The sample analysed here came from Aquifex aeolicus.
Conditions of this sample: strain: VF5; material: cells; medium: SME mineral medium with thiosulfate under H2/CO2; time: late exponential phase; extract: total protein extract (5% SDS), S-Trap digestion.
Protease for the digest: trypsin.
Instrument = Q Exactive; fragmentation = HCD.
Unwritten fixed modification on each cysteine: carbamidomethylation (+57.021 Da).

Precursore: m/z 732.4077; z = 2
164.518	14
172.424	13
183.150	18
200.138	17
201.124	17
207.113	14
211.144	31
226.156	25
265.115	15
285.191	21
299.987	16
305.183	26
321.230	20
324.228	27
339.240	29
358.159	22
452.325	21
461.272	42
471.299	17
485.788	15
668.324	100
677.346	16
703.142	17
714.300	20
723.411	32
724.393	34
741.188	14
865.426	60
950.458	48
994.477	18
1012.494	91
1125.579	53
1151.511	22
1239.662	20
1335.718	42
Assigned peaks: y3 (305.183); y5 (461.272); y7 (677.346); y9 (865.426); y10 (1012.494); y11 (1125.579); y13 (1335.718); b2 (226.156); b3 (339.240); b4 (452.325); y10-H2O (994.477); b3-H2O (321.230); parent-H2O²⁺ (723.411); int PI-CO (183.150); int PI (211.144); int PIL (324.228); int PILF (471.299)
Hits:
1. KPILFSTTDGVGTK (confidence 0.99)
Mass error: -1.6 ppm
Explained intensity: 56%
Cleavages seen: 8 of 13
Protein: Phosphoribosylformylglycinamidine cyclo-ligase (purM, O66968)
Position in protein: 48-61
Organism: Aquifex aeolicus
Stretches of unproven order: S6-T7, T8-D9, G10-V11, G12-K14